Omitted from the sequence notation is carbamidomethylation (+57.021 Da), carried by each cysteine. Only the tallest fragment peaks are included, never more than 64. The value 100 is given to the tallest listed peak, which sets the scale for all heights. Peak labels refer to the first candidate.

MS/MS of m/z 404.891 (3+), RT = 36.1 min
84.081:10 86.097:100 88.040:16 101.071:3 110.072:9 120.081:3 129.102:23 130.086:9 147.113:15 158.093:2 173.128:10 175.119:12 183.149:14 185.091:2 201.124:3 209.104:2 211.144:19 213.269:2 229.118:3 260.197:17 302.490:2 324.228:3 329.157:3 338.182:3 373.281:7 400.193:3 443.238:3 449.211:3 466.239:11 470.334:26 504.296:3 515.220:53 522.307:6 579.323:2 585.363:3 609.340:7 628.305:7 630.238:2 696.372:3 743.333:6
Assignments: 147.11 (y1 +K); 260.20 (y2 +L); 373.28 (y3 +L); 470.33 (y4 +P); 585.36 (y5 +D); 329.16 (b3 +GRD); 400.19 (b4 +A); 515.22 (b5 +D); 628.31 (b6 +I); 743.33 (b7 +D); 129.10 (y1-H2O); 130.09 (y1-NH3); 183.15 (int(PL-CO)); 201.12 (int(DI-CO)); 211.14 (int(PL)); 229.12 (int(DI)); 324.23 (int(PLL)); 84.08 (imm(K-NH3)); 86.10 (imm(L/I)); 88.04 (imm(D))
Rank 1: GRDADIDPLLK
P(correct): 99%
Alternatives: none
Modifications: none
Formula: C52H89N15O18
Theoretical neutral mass: 1211.6510 Da
Explained intensity: 79%
Bonds covered: 8 of 10
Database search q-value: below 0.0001
Measured neutral mass: 1211.651 Da

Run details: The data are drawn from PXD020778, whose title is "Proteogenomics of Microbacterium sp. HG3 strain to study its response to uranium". The biological material was derived from Microbacterium sp. Sample details: strain: HG3. Proteolysis: trypsin. The spectra were recorded on Q Exactive HF.